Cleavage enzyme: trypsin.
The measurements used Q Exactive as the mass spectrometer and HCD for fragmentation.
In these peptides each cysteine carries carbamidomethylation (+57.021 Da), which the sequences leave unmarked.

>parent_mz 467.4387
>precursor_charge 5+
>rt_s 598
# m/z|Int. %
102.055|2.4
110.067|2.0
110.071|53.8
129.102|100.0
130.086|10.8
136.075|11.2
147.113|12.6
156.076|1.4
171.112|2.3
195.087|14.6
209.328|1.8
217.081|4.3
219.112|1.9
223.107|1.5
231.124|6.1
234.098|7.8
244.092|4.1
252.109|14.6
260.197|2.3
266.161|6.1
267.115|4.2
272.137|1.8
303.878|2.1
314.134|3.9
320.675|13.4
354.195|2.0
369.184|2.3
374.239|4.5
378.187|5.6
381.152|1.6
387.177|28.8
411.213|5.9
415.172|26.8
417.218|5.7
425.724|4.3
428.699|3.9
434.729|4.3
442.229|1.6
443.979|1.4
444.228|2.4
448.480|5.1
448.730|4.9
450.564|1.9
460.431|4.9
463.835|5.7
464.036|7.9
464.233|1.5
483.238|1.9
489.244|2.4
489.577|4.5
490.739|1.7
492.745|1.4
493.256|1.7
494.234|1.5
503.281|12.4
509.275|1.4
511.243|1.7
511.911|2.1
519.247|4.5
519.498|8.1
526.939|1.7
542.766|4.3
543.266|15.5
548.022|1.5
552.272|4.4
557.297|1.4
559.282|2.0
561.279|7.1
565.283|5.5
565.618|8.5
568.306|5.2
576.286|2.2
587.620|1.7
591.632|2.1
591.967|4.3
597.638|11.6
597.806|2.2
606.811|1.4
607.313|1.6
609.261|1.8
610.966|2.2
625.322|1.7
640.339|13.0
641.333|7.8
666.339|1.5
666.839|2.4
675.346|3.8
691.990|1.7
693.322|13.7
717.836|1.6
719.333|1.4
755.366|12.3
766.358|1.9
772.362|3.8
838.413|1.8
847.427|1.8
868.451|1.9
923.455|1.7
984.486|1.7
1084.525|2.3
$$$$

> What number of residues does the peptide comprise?
It has 20 residues.

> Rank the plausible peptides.
HGGYKPTDKHKTDLN(deam)HENLK, probability 0.99

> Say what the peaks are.
129.102 y1-H2O+; 110.071 immonium H; 387.177 a4+; 415.172 b4+; 543.266 b5+; 195.087 b2+; 252.109 b3+; 320.675 y5++; 640.339 y5+; 147.113 y1+; 503.281 y4+; 755.366 y6+; 597.638 y15+++; 136.075 immonium Y; 130.086 y1-NH3+; 565.618 b15+++ isotope; 464.036 parent-NH3^5; 234.098 b3-H2O+; 561.279 b10++; 266.161 internal KH; 463.835 parent-H2O^5; 417.218 b11+++; 378.187 y6++; 565.283 b15+++; 374.239 y3+; 552.272 b10-H2O++; 217.081 internal TD; 542.766 y9++; 434.729 y7++; 425.724 y7-H2O++; 244.092 internal EN; 428.699 b8++; 314.134 internal PTD; 675.346 y11++; 489.244 b13+++; 666.839 b12-H2O++; 102.055 immonium E; 369.184 y6-H2O++; 260.197 y2+; 1084.525 y9+; 610.966 b16+++; 597.806 y10-H2O++; 450.564 y11+++; 868.451 y7+; 483.238 y8-H2O++; 272.137 b5++; 838.413 b15-H2O++; 984.486 b9+; 526.939 b14+++; 625.322 b11++; 691.990 b18+++; 607.313 y10++ isotope; 381.152 internal HEN; 442.229 internal KPTD; 494.234 internal HENL; 666.339 y11-H2O++; 464.233 parent-NH3^5 isotope; 606.811 y10++; 492.745 b9++

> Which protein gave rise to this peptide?
Creatine kinase M-type (CKM, P06732), residues 97 to 116.

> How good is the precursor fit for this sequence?
Calculated m/z: 467.4385; error: +0.5 ppm.